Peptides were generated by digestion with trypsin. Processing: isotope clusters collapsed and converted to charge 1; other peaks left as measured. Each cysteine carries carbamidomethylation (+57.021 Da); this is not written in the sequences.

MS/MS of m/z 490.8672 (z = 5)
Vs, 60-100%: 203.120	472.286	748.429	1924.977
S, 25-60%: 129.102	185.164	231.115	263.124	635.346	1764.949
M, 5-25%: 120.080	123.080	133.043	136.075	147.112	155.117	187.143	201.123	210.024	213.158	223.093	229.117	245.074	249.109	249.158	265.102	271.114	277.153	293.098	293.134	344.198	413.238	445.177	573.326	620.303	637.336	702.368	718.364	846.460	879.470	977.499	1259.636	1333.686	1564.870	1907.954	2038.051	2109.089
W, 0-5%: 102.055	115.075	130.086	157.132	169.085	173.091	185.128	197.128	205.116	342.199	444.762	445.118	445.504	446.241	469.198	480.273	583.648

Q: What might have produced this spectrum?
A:
- LVEALCAEHQINLIKVDDNKK [almost certain]

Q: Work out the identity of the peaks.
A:
y16	1924.98
y15	1764.95
a2	185.16
y1-H2O	129.10
b2	213.16
y17	2038.05
y18	2109.09
y1	147.11
y7	846.46
y16-NH3	1907.95
C(cam) immonium	133.04
y6	718.36
y13	1564.87
b4	413.24
b3	342.20
E immonium	102.06
y1-NH3	130.09
y8 2+	480.27

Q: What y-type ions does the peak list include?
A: y1, y6, y7, y8, y13, y15, y16, y17 and y18.

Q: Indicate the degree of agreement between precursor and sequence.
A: With a calculated m/z of 490.8673, the error comes to -0.1 ppm.

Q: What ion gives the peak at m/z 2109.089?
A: The identity of the m/z 2109.089 peak is y18: the last 18 residues (ALCAEHQINLIKVDDNKK), charge 1+.